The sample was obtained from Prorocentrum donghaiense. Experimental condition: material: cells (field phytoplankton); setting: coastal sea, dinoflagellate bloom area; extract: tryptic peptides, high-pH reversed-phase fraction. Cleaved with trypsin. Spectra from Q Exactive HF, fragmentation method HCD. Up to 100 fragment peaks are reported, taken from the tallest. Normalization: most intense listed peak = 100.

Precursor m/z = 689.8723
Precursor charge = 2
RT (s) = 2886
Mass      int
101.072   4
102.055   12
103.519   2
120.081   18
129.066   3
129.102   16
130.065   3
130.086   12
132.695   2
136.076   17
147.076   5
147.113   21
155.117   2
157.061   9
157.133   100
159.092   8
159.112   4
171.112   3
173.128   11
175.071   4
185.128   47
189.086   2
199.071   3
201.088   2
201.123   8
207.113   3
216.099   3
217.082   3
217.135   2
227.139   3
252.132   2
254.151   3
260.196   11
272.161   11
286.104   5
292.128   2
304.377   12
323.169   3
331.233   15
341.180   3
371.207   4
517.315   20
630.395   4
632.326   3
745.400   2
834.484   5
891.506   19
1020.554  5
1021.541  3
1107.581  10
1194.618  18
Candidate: ALSSEGGFIWALK (firm)
Mods: none; Formula: C65H99N15O18; Explained intensity: 83%; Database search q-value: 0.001; Peptide ends: one end was not made by the enzyme; Residues whose order the peaks leave open: A1-L2, G7-F8
Annotated peaks: 102.055 -> Imm-E; 120.081 -> Imm-F; 129.102 -> y1-H2O; 130.086 -> y1-NH3; 147.076 -> SS-CO internal; 147.113 -> y1; 157.061 -> SS-H2O internal; 157.133 -> a2; 159.092 -> Imm-W; 173.128 -> LS-CO internal; 175.071 -> SS internal; 185.128 -> b2; 189.086 -> SE-CO internal; 199.071 -> SE-H2O internal; 201.123 -> LS internal; 217.082 -> SE internal; 254.151 -> b3-H2O; 260.196 -> y2; 272.161 -> b3; 331.233 -> y3; 341.180 -> b4-H2O; 371.207 -> IWA internal; 517.315 -> y4; 630.395 -> y5; 834.484 -> y7; 891.506 -> y8; 1020.554 -> y9; 1107.581 -> y10; 1194.618 -> y11